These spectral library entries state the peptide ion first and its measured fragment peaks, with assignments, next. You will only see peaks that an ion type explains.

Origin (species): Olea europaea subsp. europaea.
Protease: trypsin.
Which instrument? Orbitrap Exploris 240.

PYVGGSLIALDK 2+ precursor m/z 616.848
129.102 178 y1-H2O
130.088 94 y1-NH3
136.076 509 imm. Y
147.112 78 y1
233.128 999 a2
261.123 739 b2
262.141 114 y2
375.221 102 y3
446.261 282 y4
559.340 96 y5
816.488 90 y8
873.501 327 y9
972.584 486 y10
1135.642 196 y11
Confidence: 99%

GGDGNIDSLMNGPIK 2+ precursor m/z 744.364
129.102 390 y1-H2O
130.087 134 y1-NH3
147.113 239 y1
173.055 127 internal GD
211.145 148 internal PI
229.118 150 internal ID
230.076 129 b3
269.089 152 b4-H2O
357.246 142 y3
383.130 180 b5-H2O
384.117 647 b5-NH3
401.137 191 b5
414.273 286 y4
514.224 138 b6
528.315 344 y5
659.350 374 y6
772.448 144 y7
859.467 340 y8
974.502 999 y9
1087.580 409 y10
Confidence: 99%